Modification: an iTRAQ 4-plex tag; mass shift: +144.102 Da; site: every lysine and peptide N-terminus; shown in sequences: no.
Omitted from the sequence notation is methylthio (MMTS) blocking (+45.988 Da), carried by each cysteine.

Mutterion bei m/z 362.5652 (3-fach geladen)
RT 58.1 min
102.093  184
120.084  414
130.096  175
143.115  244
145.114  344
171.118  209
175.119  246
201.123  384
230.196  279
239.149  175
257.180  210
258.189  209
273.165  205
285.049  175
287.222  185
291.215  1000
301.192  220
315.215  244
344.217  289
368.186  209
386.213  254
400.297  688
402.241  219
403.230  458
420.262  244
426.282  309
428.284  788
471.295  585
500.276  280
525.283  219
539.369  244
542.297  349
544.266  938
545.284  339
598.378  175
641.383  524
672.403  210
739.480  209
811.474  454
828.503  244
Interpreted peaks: 175.119: y1 +R, 403.230: y3 +VE, 828.503: y7, 315.215: b2 +LG, 811.474: y7-NH3, 230.196: a1, 287.222: a2, 426.282: int GLVR
Top candidate: LGLVRVER 95%
Molecular formula: C45[13C]3H88N15[15N]O12
Calculated monoisotopic mass: 1084.6839 Da
Precursor mass error: -9.3 ppm
Matched intensity: 18%
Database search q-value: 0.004
From protein: DNA-directed RNA polymerase subunit beta (rpoB, B5ELX2)
Order taken from the database: L3-R5, V6-E7

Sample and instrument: Sample organism: Acidithiobacillus ferrooxidans ATCC 53993. Experimental condition: strain: ATCC 53993; material: cells; itraq mix: control (114), adapted to 100 mM CdSO4 (115), 60 min shock in 75 mM CdSO4 (116). Protease for the digest: trypsin. Instrument | TripleTOF 5600.